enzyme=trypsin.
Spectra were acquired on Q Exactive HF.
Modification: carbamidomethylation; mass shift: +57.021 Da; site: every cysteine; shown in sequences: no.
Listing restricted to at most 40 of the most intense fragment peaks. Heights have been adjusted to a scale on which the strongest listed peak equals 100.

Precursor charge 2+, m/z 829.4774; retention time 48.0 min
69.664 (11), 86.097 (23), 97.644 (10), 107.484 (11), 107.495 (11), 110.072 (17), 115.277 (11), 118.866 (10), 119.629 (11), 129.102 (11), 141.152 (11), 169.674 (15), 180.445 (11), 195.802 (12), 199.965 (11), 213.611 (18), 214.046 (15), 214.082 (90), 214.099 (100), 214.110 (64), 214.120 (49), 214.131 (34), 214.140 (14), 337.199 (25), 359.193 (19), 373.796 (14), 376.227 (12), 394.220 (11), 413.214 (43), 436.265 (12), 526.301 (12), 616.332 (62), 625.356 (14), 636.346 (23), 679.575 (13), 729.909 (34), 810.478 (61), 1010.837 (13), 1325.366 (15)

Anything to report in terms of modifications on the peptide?
No modification to report.

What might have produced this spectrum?
KAHGEIVALNVIHEK
Chance of being right: 0.90
Other contenders: none in contention

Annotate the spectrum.
86.10: imm L/I, 110.07: imm H, 129.10: y1-H2O, 337.20: b3, 394.22: b4, 413.21: y3, 526.30: y4, 636.35: b6, 729.91: y13²⁺

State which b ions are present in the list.
b3, b4 and b6.